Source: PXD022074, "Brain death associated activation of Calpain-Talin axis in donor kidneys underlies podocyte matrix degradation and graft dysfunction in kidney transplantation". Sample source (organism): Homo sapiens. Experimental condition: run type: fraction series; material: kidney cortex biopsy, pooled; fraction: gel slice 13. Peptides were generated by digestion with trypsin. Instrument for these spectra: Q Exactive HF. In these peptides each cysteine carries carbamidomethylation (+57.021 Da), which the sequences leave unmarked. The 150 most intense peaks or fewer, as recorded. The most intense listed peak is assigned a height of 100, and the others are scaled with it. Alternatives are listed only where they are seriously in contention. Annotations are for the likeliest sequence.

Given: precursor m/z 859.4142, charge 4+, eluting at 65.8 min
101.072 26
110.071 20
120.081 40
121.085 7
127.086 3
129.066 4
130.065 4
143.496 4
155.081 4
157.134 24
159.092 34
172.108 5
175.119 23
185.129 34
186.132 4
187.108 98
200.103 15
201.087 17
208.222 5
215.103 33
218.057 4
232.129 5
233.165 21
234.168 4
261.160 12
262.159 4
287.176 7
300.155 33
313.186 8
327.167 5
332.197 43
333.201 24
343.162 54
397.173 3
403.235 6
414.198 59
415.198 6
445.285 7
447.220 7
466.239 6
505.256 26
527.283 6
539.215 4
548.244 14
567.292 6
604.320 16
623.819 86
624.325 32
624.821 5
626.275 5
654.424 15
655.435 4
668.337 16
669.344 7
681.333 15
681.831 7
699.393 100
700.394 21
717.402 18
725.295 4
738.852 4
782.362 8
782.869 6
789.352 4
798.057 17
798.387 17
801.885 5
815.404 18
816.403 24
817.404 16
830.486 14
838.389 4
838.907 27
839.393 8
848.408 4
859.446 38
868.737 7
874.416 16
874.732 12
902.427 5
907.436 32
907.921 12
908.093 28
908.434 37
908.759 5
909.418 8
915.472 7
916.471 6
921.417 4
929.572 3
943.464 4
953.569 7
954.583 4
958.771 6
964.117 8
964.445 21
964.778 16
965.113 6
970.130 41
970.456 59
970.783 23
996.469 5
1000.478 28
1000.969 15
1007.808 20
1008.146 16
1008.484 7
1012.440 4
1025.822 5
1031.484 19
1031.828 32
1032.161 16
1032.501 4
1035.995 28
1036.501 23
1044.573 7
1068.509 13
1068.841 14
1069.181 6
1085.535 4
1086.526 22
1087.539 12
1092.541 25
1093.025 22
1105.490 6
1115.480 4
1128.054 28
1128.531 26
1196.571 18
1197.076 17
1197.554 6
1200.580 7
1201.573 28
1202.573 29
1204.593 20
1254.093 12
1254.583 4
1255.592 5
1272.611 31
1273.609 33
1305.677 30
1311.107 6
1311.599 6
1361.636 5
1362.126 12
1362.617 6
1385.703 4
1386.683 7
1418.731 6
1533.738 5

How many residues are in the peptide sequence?
It has 29 residues.

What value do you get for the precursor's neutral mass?
The neutral mass is 3433.628 Da, from (m/z − 1.00728) × 4.

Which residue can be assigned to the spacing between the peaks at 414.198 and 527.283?
Here the gap is 113.085, a match for leucine or isoleucine (L/I) with its residue mass of 113.084.

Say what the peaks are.
y1+ +R = 175.12, y6+ = 699.39, y8+ +ED = 943.46, y10++ +FR = 623.82, y11++ +D = 681.33, y12++ +D = 738.85, y13++ +S = 782.36, y14++ +L = 838.91, y15++ +H = 907.44, y16++ +W = 1000.48, y17++ +A = 1036.00, y18++ +L = 1092.54, y19++ +A = 1128.05, y20++ +H = 1196.57, y20+++ = 798.06, y21++ +D = 1254.09, y23+++ +TN = 908.09, y24+++ +W = 970.13, y25+++ +L = 1007.81, y26+++ +A = 1031.48, b2+ +DV = 215.10, b3+ +Q = 343.16, b4+ +A = 414.20, b5+ +L = 527.28, b22++ = 1311.11, b22+++ = 874.42, b4-NH3+ = 397.17, a2+ = 187.11, int(AL-CO) = 157.13, int(QA-CO) = 172.11, int(AL) = 185.13, int(QA) = 200.10, int(QAL) = 313.19, int(DFRE) = 548.24, imm(Q) = 101.07, imm(H) = 110.07, imm(F) = 120.08, imm(W) = 159.09, imm(F) isotope = 121.09, int(AL) isotope = 186.13, b4+ isotope = 415.20, y10++ isotope = 624.33, y11++ isotope = 681.83, y6+ isotope = 700.39, y13++ isotope = 782.87, y20+++ isotope = 798.39, y23+++ isotope = 908.43, y25+++ isotope = 1008.15, y25+++ 2nd isotope = 1008.48, y17++ isotope = 1036.50, y20++ isotope = 1197.08, b22++ isotope = 1311.60

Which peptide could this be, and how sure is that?
DVQALWTNDHALAWHLSDDFREDPVAWAR
Chance of being right: 99%

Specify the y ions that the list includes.
y1, y6, y8, y10, y11, y12, y13, y14, y15, y16, y17, y18, y19, y20, y21, y23, y24, y25 and y26.

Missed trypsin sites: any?
The count is 1, after R21.

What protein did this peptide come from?
Sushi domain-containing protein 2 (SUSD2, Q9UGT4), residues 262 to 290.

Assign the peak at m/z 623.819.
The signal at m/z 623.819 is annotated y10++: the last 10 residues (FREDPVAWAR), charge 2+.